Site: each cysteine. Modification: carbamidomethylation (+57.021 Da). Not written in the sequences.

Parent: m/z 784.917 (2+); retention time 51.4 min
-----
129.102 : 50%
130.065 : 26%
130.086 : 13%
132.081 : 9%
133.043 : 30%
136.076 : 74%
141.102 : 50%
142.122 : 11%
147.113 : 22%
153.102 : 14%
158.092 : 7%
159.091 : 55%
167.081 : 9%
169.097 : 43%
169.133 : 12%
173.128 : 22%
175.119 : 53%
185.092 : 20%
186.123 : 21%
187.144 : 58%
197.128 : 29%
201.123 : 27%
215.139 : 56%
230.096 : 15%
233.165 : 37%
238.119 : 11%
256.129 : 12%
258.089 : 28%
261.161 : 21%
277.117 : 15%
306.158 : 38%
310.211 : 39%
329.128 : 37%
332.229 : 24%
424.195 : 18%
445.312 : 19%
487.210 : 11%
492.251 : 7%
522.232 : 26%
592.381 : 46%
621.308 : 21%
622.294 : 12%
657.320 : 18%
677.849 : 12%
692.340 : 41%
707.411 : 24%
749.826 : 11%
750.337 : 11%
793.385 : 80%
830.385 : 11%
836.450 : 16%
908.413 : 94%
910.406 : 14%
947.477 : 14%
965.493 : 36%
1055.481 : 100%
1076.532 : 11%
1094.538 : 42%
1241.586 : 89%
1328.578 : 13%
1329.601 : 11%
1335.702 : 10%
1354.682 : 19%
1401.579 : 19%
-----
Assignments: y1 147.113; y3 332.229; y4 445.312; y5 592.381; y6 707.411; y7 836.450; y8 965.493; y9 1094.538; y10²⁺ 621.308; y11 1354.682; y11²⁺ 677.849; b2 215.139; y1-H2O 129.102; y1-NH3 130.086; y8-H2O 947.477; y9-H2O 1076.532; b2-H2O 197.128; b3-H2O 310.211; a2 187.144
Proposed peptide: LTIFEQ(deam)EN(deam)FLGKK
Certainty: 99%
Calculated monoisotopic mass: 1567.8134 Da
Explained intensity: 30%
Bond coverage: 10 of 12
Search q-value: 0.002

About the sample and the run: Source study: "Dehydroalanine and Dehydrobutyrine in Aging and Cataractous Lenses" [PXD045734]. The sample was sourced from Homo sapiens. Sample conditions: material: lens fiber cells; extract: urea-insoluble fraction; lens region: inner nucleus. Protease for the digest: trypsin. MS/MS on Q Exactive, fragmentation by HCD.